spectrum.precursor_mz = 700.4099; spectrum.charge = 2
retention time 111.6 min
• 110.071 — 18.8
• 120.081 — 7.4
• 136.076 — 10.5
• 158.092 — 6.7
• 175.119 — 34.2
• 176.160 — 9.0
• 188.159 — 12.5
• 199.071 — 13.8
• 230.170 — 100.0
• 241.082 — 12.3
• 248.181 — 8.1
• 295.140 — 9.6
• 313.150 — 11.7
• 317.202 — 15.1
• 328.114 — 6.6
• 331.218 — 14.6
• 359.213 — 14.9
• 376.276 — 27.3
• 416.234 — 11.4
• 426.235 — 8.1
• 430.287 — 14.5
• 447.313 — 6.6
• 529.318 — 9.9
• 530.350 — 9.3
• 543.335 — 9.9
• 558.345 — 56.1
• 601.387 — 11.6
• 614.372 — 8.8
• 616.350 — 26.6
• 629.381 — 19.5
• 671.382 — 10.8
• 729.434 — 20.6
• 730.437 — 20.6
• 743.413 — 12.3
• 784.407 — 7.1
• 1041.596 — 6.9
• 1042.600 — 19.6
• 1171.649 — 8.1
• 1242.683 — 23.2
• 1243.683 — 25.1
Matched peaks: 175.119: y1+ | 671.382: y6+ | 359.213: b1+ | 416.234: b2+ | 529.318: b3+ | 616.350: b4+ | 729.434: b5+ | 158.092: y1-NH3+ | 331.218: a1+ | 295.140: int PSQ-H2O | 313.150: int PSQ | 426.235: int LPSQ | 230.170: whole tag
Best match: (+229.16)-EGLSLPSQLAR (99%)
PTMs: a TMT 6/10/11-plex tag on the N-terminus
Elemental formula: C58[13C]4H107N16[15N]O19
Mass error: +1.3 ppm
Bond coverage: 6 of 10
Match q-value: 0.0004
Order not shown by the fragments: P6-A10

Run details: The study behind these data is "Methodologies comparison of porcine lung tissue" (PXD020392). The analysed material came from Sus scrofa domesticus. Experimental condition: material: lung tissue; tmt mix: control and hydrogen sulfide inhalation lung samples; fraction: fraction 4. Digestion of the proteins employed trypsin. Fragmentation: HCD; instrument: Orbitrap Fusion Lumos.